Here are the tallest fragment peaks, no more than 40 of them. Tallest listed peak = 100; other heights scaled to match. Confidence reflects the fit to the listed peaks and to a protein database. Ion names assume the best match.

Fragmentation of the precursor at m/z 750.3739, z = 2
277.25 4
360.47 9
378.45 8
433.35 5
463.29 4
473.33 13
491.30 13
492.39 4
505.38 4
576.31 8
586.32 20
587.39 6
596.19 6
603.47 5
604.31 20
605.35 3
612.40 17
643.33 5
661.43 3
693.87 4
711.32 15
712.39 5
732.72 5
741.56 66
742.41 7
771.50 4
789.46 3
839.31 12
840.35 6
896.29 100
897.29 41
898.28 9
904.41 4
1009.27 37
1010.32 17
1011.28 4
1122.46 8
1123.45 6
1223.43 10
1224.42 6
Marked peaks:
* 896.29 = y7
* 741.56 = parent-H2O^2
* 897.29 = y7+i
* 1009.27 = y8
* 586.32 = b5-H2O
* 604.31 = b5
* 1010.32 = y8+i
* 612.40 = y10^2
* 711.32 = y5
* 473.33 = b4-H2O
* 491.30 = b4
* 839.31 = y6
* 1223.43 = y10
* 1122.46 = y9
* 576.31 = a5
* 596.19 = y4
* 840.35 = y6+i
* 587.39 = b5-H2O+i
* 1123.45 = y9+i
* 1224.42 = y10+i
* 643.33 = b6-H2O
* 712.39 = y5+i
* 771.50 = b7-H2O
* 463.29 = a4
* 904.41 = b8
* 505.38 = y8^2
* 693.87 = y11^2
* 492.39 = b4+i
* 277.25 = b2
* 605.35 = b5+i
* 789.46 = b7
* 661.43 = b6
Sequences that fit:
* IYTILGQDYEER (confidence 0.99)
Molecular formula: C67H102N16O23
Calculated mass: 1498.7304 Da
Share of listed intensity explained: 90%
Cleavages seen: 8 of 11
Stretches of unproven order: Y9-R12

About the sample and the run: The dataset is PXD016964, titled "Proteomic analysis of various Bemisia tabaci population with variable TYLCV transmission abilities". Organism(s): Bemisia tabaci. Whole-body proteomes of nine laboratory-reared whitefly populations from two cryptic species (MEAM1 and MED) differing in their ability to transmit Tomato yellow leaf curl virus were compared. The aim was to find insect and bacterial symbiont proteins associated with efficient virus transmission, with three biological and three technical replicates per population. The sample: material: whole adult insects; medium: cotton seedlings. Enzymatic digestion was performed using trypsin. Spectrometer: LTQ Orbitrap Velos. Fragment m/z values are accurate only to about 0.5.